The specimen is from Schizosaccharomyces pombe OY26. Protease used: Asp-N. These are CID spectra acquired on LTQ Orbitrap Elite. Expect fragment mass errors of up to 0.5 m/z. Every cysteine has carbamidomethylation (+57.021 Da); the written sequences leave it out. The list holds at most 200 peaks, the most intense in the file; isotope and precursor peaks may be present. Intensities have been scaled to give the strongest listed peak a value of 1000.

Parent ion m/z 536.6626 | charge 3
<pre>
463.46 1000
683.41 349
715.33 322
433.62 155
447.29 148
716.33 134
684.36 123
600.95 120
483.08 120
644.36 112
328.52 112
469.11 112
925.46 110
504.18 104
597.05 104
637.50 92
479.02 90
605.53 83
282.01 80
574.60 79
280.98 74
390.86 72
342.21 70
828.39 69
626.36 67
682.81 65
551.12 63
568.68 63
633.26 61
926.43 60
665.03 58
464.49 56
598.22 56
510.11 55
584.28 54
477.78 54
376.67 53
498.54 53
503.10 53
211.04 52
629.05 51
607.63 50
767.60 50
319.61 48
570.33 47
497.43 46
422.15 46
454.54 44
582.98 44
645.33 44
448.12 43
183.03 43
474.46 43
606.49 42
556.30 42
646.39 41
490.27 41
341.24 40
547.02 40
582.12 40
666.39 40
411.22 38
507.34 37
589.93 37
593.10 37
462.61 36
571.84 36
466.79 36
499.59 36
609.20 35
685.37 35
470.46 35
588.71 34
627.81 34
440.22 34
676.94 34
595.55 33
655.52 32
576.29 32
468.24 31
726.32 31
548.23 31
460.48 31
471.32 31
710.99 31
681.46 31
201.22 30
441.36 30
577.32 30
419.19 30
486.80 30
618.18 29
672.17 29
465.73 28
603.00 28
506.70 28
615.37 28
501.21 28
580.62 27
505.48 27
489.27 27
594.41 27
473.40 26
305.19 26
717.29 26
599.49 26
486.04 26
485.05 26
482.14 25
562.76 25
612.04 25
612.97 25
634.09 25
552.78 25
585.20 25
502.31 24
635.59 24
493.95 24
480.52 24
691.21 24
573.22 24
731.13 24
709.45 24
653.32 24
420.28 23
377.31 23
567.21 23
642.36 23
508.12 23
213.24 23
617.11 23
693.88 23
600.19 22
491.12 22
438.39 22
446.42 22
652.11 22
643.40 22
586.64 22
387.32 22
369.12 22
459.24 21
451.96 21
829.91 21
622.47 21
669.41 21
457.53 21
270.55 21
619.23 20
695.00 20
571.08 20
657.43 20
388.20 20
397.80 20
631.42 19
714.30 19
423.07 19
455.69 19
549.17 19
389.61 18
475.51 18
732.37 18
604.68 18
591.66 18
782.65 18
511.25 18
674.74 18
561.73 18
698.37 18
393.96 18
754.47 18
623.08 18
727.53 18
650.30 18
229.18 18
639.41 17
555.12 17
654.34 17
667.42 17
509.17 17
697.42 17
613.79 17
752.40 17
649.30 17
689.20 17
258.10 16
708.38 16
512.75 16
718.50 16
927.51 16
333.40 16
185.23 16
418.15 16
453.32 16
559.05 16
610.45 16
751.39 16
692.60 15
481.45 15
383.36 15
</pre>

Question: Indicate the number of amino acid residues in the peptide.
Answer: 15 amino acid residues.

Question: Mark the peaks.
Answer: 644.36 is y6 | 715.33 is y7 +A | 828.39 is y8 +L | 925.46 is y9 +P | 463.46 is y9^2 | 584.28 is b5 | 683.41 is b6 +V | 447.29 is b8^2 +PL | 483.08 is b9^2 +A | 585.20 is b5 iso1 | 645.33 is y6 iso1 | 684.36 is b6 iso1 | 716.33 is y7 iso1 | 926.43 is y9 iso1

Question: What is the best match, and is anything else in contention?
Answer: DKKVIVPLAEPLSAK - 99%

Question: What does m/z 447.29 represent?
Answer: m/z 447.29 = b8^2; the first 8 residues (DKKVIVPL), charge 2+.

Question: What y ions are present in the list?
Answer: y6, y7, y8 and y9.